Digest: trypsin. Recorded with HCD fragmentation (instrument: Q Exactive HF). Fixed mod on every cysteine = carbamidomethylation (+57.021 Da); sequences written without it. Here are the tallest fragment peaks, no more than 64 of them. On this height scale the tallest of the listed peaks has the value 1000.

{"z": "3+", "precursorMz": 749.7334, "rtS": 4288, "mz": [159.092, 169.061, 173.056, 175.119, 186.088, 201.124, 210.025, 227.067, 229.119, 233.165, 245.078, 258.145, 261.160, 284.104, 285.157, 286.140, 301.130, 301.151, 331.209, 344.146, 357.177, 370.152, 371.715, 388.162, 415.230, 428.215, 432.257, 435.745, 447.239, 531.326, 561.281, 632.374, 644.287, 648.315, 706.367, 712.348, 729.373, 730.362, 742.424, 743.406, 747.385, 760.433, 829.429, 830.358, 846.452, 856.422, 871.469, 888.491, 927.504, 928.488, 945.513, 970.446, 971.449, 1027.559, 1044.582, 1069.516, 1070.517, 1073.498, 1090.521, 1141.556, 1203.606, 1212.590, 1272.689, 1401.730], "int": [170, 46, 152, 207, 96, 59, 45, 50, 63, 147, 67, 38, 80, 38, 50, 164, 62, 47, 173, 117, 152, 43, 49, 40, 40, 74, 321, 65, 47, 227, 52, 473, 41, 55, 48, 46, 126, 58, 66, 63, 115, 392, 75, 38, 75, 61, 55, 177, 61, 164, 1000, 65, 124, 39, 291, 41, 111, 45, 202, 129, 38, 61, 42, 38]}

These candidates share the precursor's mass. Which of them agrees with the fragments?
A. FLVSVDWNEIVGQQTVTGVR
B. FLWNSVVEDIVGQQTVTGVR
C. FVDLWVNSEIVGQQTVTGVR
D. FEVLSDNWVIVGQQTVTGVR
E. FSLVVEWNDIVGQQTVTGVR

Pick B, FLWNSVVEDIVGQQTVTGVR. Count of matched b and y ions: 12 for A, 19 for B, 11 for C, 11 for D and 12 for E.

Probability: 0.99
Labelled peaks: imm. W (159.092), y1 (175.119), internal GQ (186.088), internal TV (201.124), internal ED-H2O (227.067), internal VE (229.119), a2 (233.165), internal ED (245.078), internal VTG (258.145), b2 (261.160), internal VGQ (285.157), internal WN (301.130), internal NSV (301.151), y3 (331.209), internal VED (344.146), internal WNS-H2O (370.152), y7-H2O++ (371.715), internal WNS (388.162), y4-NH3 (415.230), y4 (432.257), y8-H2O++ (435.745), b3 (447.239), y5 (531.326), b4 (561.281), y6 (632.374), b5 (648.315), b6-H2O (729.373), b6-NH3 (730.362), y7-H2O (742.424), y7-NH3 (743.406), b6 (747.385), y7 (760.433), b7-NH3 (829.429), b7 (846.452), y8-NH3 (871.469), y8 (888.491), y9-H2O (927.504), y9-NH3 (928.488), y9 (945.513), y10-NH3 (1027.559), y10 (1044.582), b9-NH3 (1073.498), b9 (1090.521), b10 (1203.606), y12 (1272.689), y13 (1401.730)